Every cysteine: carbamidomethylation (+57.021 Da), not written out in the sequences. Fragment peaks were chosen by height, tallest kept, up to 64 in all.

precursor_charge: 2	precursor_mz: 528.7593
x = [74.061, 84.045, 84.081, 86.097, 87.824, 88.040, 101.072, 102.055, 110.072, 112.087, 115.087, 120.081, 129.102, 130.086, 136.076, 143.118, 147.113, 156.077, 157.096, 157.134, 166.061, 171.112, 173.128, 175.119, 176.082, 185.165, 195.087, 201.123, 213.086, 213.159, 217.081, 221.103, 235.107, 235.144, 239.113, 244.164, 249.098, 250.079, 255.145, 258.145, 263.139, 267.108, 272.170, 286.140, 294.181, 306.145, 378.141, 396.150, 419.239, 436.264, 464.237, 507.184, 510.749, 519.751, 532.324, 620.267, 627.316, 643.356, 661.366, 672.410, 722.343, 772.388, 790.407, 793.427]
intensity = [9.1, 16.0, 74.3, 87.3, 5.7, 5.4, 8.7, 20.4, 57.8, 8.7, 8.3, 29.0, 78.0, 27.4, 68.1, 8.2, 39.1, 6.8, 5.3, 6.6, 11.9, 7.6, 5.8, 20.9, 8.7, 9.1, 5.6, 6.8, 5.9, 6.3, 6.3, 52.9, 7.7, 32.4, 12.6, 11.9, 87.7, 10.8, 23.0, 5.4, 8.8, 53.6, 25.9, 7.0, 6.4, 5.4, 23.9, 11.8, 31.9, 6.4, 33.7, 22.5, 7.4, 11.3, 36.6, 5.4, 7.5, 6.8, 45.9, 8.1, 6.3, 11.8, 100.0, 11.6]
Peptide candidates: {"EHEQ[+0.9840]IFPR": "99%"}
Chemical formula: C47H69N13O15 | Calculated mass: 1055.5036 Da | Explained intensity: 54% | Bond coverage: 7 of 7 | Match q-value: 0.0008 | Precursor neutral mass: 1055.504 Da | Stretches of unproven order: none
Peak annotations:
175.12 → y(1)+
272.17 → y(2)+
419.24 → y(3)+
532.32 → y(4)+
661.37 → y(5)+
790.41 → y(6)+
464.24 → y(7)++
267.11 → b(2)+
396.15 → b(3)+
255.15 → y(2)-NH3+
249.10 → b(2)-H2O+
378.14 → b(3)-H2O+
507.18 → b(4)-H2O+
620.27 → b(5)-H2O+
102.06 → a(1)+
239.11 → a(2)+
519.75 → precursor-H2O++
84.05 → E-H2O immonium
86.10 → L/I immonium
110.07 → H immonium
112.09 → R-NH3 immonium
120.08 → F immonium

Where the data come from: Conditions of this sample: organism: Homo sapiens; material: dental calculus (archaeological). The protein sample was treated with trypsin for digestion. The mass spectrometer used was Q Exactive Plus, with HCD as the fragmentation method.